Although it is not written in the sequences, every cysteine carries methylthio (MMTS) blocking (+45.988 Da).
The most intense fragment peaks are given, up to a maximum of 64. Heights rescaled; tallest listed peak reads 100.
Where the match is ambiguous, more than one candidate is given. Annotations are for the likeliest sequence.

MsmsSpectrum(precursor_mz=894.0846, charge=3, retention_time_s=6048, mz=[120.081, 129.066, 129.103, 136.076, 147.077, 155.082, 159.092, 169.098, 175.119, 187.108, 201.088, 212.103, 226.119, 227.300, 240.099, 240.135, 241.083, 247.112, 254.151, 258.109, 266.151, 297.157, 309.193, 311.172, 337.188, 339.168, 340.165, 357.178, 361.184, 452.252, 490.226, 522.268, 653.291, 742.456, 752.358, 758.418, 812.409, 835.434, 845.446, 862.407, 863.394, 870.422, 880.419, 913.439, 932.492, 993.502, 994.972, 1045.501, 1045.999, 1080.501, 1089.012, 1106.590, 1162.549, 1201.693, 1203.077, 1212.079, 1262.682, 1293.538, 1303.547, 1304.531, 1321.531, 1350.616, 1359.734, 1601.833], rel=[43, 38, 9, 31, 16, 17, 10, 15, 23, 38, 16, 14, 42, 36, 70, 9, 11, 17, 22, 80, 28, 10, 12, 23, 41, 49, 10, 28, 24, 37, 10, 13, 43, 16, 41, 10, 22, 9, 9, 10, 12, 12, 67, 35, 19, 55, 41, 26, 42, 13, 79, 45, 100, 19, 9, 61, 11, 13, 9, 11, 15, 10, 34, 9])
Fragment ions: [(175.119, "y1+ +R"), (361.184, "y3+ +GE"), (490.226, "y4+ +E"), (653.291, "y5+ +Y"), (752.358, "y6+ +V"), (880.419, "y7+ +Q"), (993.502, "y8+ +I"), (1106.590, "y9+ +L"), (1262.682, "y11+ +GV"), (1359.734, "y12+ +P"), (1601.833, "y14+ +NQ"), (913.439, "y16++ +SD(+21.98)"), (994.972, "y17++ +Y"), (1045.501, "y18++ +T"), (1089.012, "y19++ +S"), (1162.549, "y20++ +F"), (1212.079, "y21++ +V"), (258.109, "b2+ +EQ"), (357.178, "b3+ +V"), (1321.531, "b11+"), (862.407, "y7-H2O+"), (863.394, "y7-NH3+"), (1080.501, "y19-NH3++"), (1203.077, "y21-H2O++"), (240.099, "b2-H2O+"), (241.083, "b2-NH3+"), (339.168, "b3-H2O+"), (1293.538, "a11+"), (155.082, "internal-PG"), (226.119, "internal-QP"), (254.151, "internal-PGV"), (340.165, "internal-NQP"), (120.081, "immonium F"), (136.076, "immonium Y"), (1045.999, "y18++ M+1")]
Suggested sequence: EQVFSTYSDNQPGVLIQVYEGER with a sodium ion in place of a proton (+21.982 Da) (unlocalised) 0.90
Precursor neutral mass: 2679.232 Da

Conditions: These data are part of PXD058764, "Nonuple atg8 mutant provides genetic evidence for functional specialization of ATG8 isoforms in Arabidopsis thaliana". This sample is of Arabidopsis thaliana origin. Experimental condition: strain: Col-0; material: seedlings, 7-day-old; extract: streptavidin pull-down of biotinylated proteins, on-bead trypsin digest. The enzyme used for digestion was trypsin. The peptide ions were fragmented by HCD; the mass spectrometer was Orbitrap Exploris 480.